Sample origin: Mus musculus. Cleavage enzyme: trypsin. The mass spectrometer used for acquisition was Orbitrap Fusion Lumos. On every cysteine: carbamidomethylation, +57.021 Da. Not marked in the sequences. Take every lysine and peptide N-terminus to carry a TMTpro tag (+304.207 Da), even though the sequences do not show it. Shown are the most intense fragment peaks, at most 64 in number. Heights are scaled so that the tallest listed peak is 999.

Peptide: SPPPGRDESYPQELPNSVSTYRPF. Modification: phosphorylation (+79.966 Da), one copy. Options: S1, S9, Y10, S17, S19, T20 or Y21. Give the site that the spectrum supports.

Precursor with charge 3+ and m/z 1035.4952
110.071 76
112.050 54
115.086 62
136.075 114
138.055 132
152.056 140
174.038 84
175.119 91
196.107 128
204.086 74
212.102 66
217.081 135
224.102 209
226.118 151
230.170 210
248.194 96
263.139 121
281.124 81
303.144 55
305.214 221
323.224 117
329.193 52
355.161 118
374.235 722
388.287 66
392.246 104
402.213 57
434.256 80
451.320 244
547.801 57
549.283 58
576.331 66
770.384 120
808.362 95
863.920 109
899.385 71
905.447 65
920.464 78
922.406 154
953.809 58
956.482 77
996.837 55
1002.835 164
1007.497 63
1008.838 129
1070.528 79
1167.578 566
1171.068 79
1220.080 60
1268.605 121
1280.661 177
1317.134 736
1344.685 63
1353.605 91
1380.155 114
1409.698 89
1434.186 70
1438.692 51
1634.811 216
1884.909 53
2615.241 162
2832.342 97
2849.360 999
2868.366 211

Placement on S1 fits y21(2+) at 1220.080, y22(2+) at 1268.605 and y23(2+) at 1317.134; placement on S9 does not. S1 fits y21(2+) at 1220.080, y22(2+) at 1268.605 and y23(2+) at 1317.134; the alternative, Y10, fails to. When tested against y10 at 1167.578, y23(2+) at 1317.134 and y14 at 1634.811, the placement at S1 holds and the placement at S17 does not. It is on S1, making the peptide S[Phospho]PPPGRDESYPQELPNSVSTYRPF.

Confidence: very high
Peak labels:
136.075 → immonium Y
263.139 → y2
305.214 → cleaved tag
355.161 → internal-PQE
402.213 → y3-NH3
770.384 → y6
863.920 → b13-H3PO4(2+)
920.464 → b14-H3PO4(2+)
956.482 → y8
1002.835 → precursor-H3PO4(3+)
1070.528 → y9
1167.578 → y10
1220.080 → y21(2+)
1268.605 → y22(2+)
1280.661 → y11
1317.134 → y23(2+)
1409.698 → y12
1634.811 → y14
1884.909 → y16
2615.241 → y23-H2O